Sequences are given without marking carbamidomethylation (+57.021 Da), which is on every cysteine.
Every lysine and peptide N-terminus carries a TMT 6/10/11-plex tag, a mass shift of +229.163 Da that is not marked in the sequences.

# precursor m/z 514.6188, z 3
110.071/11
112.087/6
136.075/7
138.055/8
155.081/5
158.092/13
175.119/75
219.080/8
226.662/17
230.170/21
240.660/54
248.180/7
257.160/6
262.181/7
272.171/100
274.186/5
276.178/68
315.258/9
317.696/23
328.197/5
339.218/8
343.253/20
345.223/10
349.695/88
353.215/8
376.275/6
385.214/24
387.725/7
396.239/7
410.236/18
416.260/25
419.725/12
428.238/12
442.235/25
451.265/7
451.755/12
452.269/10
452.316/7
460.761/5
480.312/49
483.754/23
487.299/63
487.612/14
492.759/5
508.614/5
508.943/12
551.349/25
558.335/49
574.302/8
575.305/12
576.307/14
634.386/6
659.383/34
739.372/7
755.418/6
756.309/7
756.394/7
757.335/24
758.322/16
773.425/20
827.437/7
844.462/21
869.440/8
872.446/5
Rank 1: IHAM(ox)ANTAAAAVR
Confidence: 99%
Molecular formula: C62[13C]4H113N20[15N]O19S; Monoisotopic mass: 1540.8347 Da; Precursor mass error: -0.1 ppm; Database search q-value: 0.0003; Termini: one end was not made by the enzyme
Peak labels:
110.071/11 immonium H
112.087/6 immonium R-NH3
136.075/7 unassigned
138.055/8 unassigned
155.081/5 unassigned
158.092/13 y1-NH3
175.119/75 y1
219.080/8 int(AM(ox))
226.662/17 unassigned
230.170/21 intact tag
240.660/54 b2++
248.180/7 unassigned
257.160/6 y2-NH3
262.181/7 unassigned
272.171/100 unassigned
274.186/5 y2
276.178/68 b3++
315.258/9 a1
317.696/23 unassigned
328.197/5 y3-NH3
339.218/8 unassigned
343.253/20 b1
345.223/10 y3
349.695/88 b4++
353.215/8 unassigned
376.275/6 unassigned
385.214/24 b5++
387.725/7 unassigned
396.239/7 unassigned
410.236/18 unassigned
416.260/25 y4
419.725/12 unassigned
428.238/12 unassigned
442.235/25 b6++
451.265/7 unassigned
451.755/12 unassigned
452.269/10 unassigned
452.316/7 a2
460.761/5 unassigned
480.312/49 b2
483.754/23 b7-H2O++
487.299/63 y5
487.612/14 unassigned
492.759/5 b7++
508.614/5 precursor-H2O+++
508.943/12 precursor-NH3+++
551.349/25 b3
558.335/49 y6
574.302/8 unassigned
575.305/12 unassigned
576.307/14 unassigned
634.386/6 b4-CH4SO
659.383/34 y7
739.372/7 unassigned
755.418/6 y8-H2O
756.309/7 unassigned
756.394/7 y8-NH3
757.335/24 unassigned
758.322/16 unassigned
773.425/20 y8
827.437/7 y9-NH3
844.462/21 y9
869.440/8 unassigned
872.446/5 unassigned

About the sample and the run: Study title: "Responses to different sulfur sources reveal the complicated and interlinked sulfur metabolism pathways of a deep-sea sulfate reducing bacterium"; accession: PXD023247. The sample was taken from Oceanidesulfovibrio marinus. Cells lysed by sonication in 8 M urea; reduced, alkylated, trypsin digested; TMT labelled, pooled; high-pH reverse-phase fractionation; nanoLC-MS/MS on Q Exactive Plus, NSI positive mode, data-dependent acquisition. The sample: run type: fraction series; strain: CS1; material: cells. Proteins were cut into peptides with trypsin. Fragment spectra were generated by HCD and measured on Q Exactive Plus.